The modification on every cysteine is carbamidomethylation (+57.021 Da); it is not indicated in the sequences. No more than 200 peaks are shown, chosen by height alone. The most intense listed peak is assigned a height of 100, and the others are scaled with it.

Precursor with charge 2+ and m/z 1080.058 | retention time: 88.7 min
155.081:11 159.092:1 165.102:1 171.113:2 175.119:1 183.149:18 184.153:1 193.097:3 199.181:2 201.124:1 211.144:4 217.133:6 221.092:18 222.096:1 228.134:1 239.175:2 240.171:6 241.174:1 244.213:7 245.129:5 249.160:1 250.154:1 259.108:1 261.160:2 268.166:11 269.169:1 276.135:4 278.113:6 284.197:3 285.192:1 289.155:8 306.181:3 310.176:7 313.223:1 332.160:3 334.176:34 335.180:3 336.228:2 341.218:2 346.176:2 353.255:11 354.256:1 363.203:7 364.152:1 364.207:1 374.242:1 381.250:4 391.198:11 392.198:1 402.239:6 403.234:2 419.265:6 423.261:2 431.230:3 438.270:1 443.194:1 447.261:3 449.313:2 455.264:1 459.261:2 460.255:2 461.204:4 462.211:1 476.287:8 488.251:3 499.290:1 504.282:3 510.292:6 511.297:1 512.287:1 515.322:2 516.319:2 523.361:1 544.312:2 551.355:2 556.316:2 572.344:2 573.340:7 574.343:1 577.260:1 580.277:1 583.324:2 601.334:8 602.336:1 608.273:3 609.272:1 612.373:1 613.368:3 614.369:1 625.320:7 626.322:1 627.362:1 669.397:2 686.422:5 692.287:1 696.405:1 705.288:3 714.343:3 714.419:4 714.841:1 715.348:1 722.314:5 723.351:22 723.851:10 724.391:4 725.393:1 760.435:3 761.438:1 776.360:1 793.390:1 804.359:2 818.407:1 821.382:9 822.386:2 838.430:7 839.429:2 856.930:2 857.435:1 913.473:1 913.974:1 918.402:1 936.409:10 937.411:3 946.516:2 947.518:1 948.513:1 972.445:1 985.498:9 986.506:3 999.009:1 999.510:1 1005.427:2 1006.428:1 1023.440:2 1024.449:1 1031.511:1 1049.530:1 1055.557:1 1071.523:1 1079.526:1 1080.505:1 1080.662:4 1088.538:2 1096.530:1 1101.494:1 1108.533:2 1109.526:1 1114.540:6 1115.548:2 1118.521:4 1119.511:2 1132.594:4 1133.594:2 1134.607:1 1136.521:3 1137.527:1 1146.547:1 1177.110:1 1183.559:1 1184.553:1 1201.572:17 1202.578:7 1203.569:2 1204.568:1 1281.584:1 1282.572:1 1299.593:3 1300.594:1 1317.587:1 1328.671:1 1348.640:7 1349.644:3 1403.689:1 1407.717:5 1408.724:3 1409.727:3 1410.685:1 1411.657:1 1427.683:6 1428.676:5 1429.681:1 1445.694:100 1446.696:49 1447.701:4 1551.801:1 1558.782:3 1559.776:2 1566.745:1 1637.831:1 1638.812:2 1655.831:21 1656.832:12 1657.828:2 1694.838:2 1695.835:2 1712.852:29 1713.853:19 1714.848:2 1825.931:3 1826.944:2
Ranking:
#1 YGIIGPIPFSEFNVDSLYK (confidence 99%)
Modifications: none
Calculated monoisotopic mass: 2158.0987 Da
Share of listed intensity explained: 72%
Bonds covered: 16 of 18
Protein match: Orn/Arg/Lys decarboxylase, putative (EHI_098380, C4LXC0)
Species: Entamoeba histolytica
Peak annotations:
155.081,int GP
171.113,int GI
183.149,int PI-CO
184.153,int PI-CO isotope
193.097,a2
201.124,int SL
211.144,int PI
217.133,int PF-CO
221.092,b2
222.096,b2 isotope
245.129,int PF
268.166,int IGP
269.169,int IGP isotope
284.197,int GII
306.181,a3
310.176,y2
332.160,int PFS
334.176,b3
335.180,b3 isotope
341.218,int GIIG
364.152,int FSE
381.250,int IIGP
419.265,a4
423.261,y3
447.261,b4
455.264,int PIPF
461.204,int PFSE
462.211,int PFSE isotope
476.287,a5
504.282,b5
510.292,y4
511.297,y4 isotope
573.340,a6
574.343,a6 isotope
583.324,b6-H2O
601.334,b6
602.336,b6 isotope
608.273,int PFSEF
609.272,int PFSEF isotope
625.320,y5
626.322,y5 isotope
686.422,a7
696.405,b7-H2O
714.343,y12-H2O(2+)
714.419,b7
714.841,y12-H2O(2+) isotope
715.348,y12-H2O(2+) 2nd isotope
722.314,int PFSEFN
723.351,y12(2+)
723.851,y12(2+) isotope
724.391,y6
725.393,y6 isotope
838.430,y7
839.429,y7 isotope
856.930,y15(2+)
857.435,y15(2+) isotope
913.473,y16(2+)
913.974,y16(2+) isotope
985.498,y8
986.506,y8 isotope
1096.530,y9-H2O
1114.540,y9
1115.548,y9 isotope
1183.559,y10-H2O
1184.553,y10-NH3
1201.572,y10
1202.578,y10 isotope
1348.640,y11
1349.644,y11 isotope
1427.683,y12-H2O
1428.676,y12-H2O isotope
1429.681,y12-H2O 2nd isotope
1445.694,y12
1446.696,y12 isotope
1447.701,y12 2nd isotope
1558.782,y13
1559.776,y13 isotope
1637.831,y14-H2O
1638.812,y14-NH3
1655.831,y14
1656.832,y14 isotope
1657.828,y14 2nd isotope
1694.838,y15-H2O
1695.835,y15-H2O isotope
1712.852,y15
1713.853,y15 isotope
1714.848,y15 2nd isotope
1825.931,y16
1826.944,y16 isotope

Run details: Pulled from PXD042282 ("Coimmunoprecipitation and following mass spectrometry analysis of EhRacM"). Origin (species): Entamoeba histolytica HM-1:IMSS. Sample details: strain: HM-1:IMSS; material: trophozoites; genotype: empty vector (pEhEx-HA mock); treatment: DSP crosslinking; medium: BIS medium; extract: anti-HA co-immunoprecipitation eluate. Protease for the digest: trypsin. Tandem mass spectra were obtained on Orbitrap Fusion Lumos.